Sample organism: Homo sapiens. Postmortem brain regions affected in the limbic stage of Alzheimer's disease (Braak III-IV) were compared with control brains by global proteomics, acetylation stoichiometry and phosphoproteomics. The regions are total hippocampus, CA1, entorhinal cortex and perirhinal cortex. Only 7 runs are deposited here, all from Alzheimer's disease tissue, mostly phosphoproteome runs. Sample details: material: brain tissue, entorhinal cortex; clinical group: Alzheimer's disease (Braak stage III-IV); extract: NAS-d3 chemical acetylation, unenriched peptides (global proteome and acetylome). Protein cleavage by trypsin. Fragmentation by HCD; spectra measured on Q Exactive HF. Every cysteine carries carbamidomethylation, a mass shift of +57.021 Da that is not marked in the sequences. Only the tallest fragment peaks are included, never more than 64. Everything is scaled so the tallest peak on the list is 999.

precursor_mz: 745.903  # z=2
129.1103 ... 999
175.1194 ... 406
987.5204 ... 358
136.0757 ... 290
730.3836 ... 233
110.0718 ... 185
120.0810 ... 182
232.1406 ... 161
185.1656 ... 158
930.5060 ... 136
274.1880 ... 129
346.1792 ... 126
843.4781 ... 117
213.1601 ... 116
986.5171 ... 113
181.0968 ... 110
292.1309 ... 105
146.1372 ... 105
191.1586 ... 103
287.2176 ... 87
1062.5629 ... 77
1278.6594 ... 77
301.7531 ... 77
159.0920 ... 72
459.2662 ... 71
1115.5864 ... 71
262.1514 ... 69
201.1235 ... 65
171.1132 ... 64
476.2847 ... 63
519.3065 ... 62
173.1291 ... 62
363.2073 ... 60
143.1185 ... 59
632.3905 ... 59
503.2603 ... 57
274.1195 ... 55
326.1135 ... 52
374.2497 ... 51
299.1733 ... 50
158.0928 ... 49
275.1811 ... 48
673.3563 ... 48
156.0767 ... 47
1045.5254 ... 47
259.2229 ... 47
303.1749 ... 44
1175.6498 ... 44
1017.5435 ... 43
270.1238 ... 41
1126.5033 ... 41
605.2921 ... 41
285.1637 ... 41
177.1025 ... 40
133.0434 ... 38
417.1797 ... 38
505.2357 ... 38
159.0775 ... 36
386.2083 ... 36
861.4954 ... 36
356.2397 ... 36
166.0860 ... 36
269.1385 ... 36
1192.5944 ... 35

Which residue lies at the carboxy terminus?
Arginine, i.e. R.

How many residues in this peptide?
It contains 15 residues.

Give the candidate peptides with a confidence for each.
LVYQGSIGGIVGDGR (prob. 99%)

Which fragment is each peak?
y1 at 175.1194, y11 at 987.5204, Y immonium at 136.0757, y8 at 730.3836, y2 at 232.1406, a2 at 185.1656, y10 at 930.5060, y9 at 843.4781, b2 at 213.1601, y13 at 1278.6594, y12 at 1115.5864, y5 at 503.2603, y1-NH3 at 158.0928, y7 at 673.3563

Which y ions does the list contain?
y1, y2, y5, y7, y8, y9, y10, y11, y12 and y13.

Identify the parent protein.
Protein TANC2 (TANC2, Q9HCD6), residues 1658 to 1672.